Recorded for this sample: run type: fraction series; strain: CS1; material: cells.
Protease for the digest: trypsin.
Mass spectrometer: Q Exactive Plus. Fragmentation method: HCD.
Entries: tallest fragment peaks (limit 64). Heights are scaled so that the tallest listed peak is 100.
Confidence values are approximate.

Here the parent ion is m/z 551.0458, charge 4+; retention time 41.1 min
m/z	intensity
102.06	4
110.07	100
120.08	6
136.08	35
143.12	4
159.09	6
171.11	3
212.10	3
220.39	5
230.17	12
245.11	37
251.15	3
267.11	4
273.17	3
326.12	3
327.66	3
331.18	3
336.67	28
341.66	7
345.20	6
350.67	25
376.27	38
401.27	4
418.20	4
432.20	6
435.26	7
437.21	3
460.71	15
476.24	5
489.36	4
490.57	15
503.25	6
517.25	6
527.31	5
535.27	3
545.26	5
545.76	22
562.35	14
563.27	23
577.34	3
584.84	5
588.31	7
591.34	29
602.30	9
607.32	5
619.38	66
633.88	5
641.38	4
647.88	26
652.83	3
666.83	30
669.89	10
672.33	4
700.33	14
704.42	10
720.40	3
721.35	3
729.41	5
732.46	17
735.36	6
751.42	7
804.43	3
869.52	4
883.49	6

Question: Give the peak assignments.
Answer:
| m/z | ion |
|---|---|
| 376.27 | y1 |
| 562.35 | y2 |
| 619.38 | y3 |
| 732.46 | y4 |
| 869.52 | y5 |
| 435.26 | y5++ |
| 584.84 | y8++ |
| 641.38 | y9++ |
| 669.89 | y10++ |
| 751.42 | y11++ |
| 345.20 | b1 |
| 476.24 | b2 |
| 563.27 | b3 |
| 700.33 | b4 |
| 350.67 | b4++ |
| 432.20 | b5++ |
| 460.71 | b6++ |
| 517.25 | b7++ |
| 545.76 | b8++ |
| 602.30 | b9++ |
| 666.83 | b10++ |
| 735.36 | b11++ |
| 490.57 | b11+++ |
| 273.17 | y2-NH3++ |
| 545.26 | b3-H2O |
| 341.66 | b4-H2O++ |
| 535.27 | a3 |
| 672.33 | a4 |
| 143.12 | internal GL-CO |
| 171.11 | internal GL |
| 251.15 | internal HL |
| 267.11 | internal EH |
| 437.21 | internal GIEH |
| 102.06 | immonium E |
| 110.07 | immonium H |
| 136.08 | immonium Y |
| 159.09 | immonium W |
| 230.17 | tag ion |

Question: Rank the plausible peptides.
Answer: [TMT6plex]-DMSHYGLGIEHLGWK[TMT6plex] - 0.99

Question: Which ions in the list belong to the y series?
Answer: y1, y2, y3, y4, y5, y8, y9, y10 and y11.

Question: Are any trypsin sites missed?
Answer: None were missed.

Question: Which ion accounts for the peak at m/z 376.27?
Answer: Peak at m/z 376.27, assigned y1: the last residue (K), charge 1+.